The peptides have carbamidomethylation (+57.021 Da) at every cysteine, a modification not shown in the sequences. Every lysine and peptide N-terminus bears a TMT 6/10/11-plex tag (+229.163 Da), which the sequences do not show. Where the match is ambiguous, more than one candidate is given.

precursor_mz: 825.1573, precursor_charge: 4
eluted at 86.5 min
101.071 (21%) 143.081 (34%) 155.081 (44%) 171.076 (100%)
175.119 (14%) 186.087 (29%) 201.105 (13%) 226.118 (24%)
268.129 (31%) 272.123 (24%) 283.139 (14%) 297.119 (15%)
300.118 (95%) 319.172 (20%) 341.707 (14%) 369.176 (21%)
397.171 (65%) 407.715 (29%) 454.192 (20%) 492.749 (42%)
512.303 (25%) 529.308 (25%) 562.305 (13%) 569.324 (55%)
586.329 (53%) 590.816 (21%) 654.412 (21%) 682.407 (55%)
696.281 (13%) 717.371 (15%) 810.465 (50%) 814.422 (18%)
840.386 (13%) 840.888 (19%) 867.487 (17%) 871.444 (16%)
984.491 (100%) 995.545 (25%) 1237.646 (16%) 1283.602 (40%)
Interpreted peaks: Q immonium (101.071) | P[Oxidation]G-CO internal (143.081) | GP internal (155.081) | P[Oxidation]G internal (171.076) | y1 (175.119) | QG internal (186.087) | PQ internal (226.118) | GPP[Oxidation] internal (268.129) | PQG internal (283.139) | P[Oxidation]GE internal (300.118) | y3 (319.172) | PP[Oxidation]GE internal (397.171) | y8^2 (407.715) | y10^2 (492.749) | b3 (512.303) | y5 (529.308) | b4 (569.324) | y6 (586.329) | a5 (654.412) | b5 (682.407) | y7 (717.371) | b6 (810.465) | y8 (814.422) | y17^2 (840.386) | y17^2+i (840.888) | b7 (867.487) | y9 (871.444) | y10 (984.491) | b8 (995.545) | b11 (1237.646) | y13 (1283.602)
Possible peptides:
1. GPQGLQGQQGGVGPAGPP[Oxidation]GEP[Oxidation]GEP[Oxidation]GPMGPIGSR (medium)
Measured neutral mass: 3296.600 Da

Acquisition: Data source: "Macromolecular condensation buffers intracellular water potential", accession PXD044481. The origin of the sample is Mus musculus. Conditions of this sample: material: primary lung fibroblasts; tmt channels: control, hypoosmotic, hyperosmotic, low temperature, high temperature (duplicates) mixed in one run. The sample was digested using trypsin. Tandem mass spectra were obtained on Q Exactive by means of HCD fragmentation.